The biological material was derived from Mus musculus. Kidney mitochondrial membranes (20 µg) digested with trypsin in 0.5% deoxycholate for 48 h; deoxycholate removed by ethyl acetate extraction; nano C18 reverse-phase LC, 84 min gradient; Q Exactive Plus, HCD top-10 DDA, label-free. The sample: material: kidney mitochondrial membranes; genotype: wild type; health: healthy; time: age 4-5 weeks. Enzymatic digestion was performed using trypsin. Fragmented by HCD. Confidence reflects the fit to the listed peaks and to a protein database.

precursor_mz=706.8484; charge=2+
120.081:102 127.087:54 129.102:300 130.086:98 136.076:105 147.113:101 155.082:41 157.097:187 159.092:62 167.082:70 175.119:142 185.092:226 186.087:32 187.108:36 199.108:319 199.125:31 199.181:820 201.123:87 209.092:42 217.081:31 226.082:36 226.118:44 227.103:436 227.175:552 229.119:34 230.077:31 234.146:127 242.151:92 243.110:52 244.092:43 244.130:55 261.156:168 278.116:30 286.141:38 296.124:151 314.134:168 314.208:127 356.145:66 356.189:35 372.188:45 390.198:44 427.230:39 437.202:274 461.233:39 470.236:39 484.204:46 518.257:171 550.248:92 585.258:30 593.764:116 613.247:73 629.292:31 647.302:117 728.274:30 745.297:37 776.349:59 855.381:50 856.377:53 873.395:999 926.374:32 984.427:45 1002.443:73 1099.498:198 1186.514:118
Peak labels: y1-18 129.10 | y1-17 130.09 | y1 147.11 | internal SP-28 157.10 | internal SP-18 167.08 | internal SP 185.09 | internal PE-28 199.11 | a2 199.18 | internal LS 201.12 | internal PE-18 209.09 | internal EN-18 226.08 | internal PE 227.10 | b2 227.18 | internal EN 244.09 | y2-17 244.13 | y2 261.16 | internal SPE-18 296.12 | internal SPE 314.13 | b3 314.21 | internal EPE 356.15 | y3-18 372.19 | y3 390.20 | y8^2 437.20 | y4 461.23 | internal PEEGA 484.20 | y5 518.26 | y10^2 550.25 | y11-17^2 585.26 | y11^2 593.76 | internal PEEGAE 613.25 | y6-18 629.29 | y6 647.30 | y7 776.35 | y8-18 855.38 | y8-17 856.38 | y8 873.40 | y9-18 984.43 | y9 1002.44 | y10 1099.50 | y11 1186.51
Matches: {"LLSPEPEEGAENK": 0.99}
Modified residues: none
Calculated monoisotopic mass: 1411.6831 Da
Mass error: -0.6 ppm
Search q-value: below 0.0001
From protein: Cadherin-16 (Cdh16, O88338)
Protein's organism: Mus musculus
Measured neutral mass: 1411.682 Da
Cleavage: one end was not made by the enzyme
Stretches of unproven order: none